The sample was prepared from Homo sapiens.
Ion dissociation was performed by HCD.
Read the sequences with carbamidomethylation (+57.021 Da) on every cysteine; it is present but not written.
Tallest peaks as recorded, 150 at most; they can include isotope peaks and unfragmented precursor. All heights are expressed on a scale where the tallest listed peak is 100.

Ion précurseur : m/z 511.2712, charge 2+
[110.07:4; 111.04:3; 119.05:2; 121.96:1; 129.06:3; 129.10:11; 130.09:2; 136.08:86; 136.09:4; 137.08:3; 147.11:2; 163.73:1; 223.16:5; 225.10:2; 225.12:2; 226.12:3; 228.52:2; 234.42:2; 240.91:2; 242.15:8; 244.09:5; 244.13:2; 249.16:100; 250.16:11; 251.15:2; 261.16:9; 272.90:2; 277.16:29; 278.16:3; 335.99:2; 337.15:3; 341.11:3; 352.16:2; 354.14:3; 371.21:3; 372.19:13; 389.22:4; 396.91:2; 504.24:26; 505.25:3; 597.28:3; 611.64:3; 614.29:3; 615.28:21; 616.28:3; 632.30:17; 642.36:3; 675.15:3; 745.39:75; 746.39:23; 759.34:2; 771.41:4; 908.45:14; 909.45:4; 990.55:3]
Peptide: LYLQDQNK (confident)
Backbone bonds with an ion: 7 of 7
Observed mass: 1020.528 Da
Order not shown by the fragments: none
Fragment assignments: 129.10 y1-H2O+, 130.09 y1-NH3+, 136.08 Y immonium, 137.08 Y immonium 13C, 147.11 y1+, 242.15 int(LQ), 244.09 int(QD), 244.13 y2-NH3+, 249.16 a2+, 250.16 a2+ 13C, 261.16 y2+, 277.16 b2+, 278.16 b2+ 13C, 371.21 y3-H2O+, 372.19 y3-NH3+, 389.22 y3+, 504.24 y4+, 505.25 y4+ 13C, 614.29 y5-H2O+, 615.28 y5-NH3+, 616.28 y5-NH3+ 13C, 632.30 y5+, 745.39 y6+, 746.39 y6+ 13C, 908.45 y7+, 909.45 y7+ 13C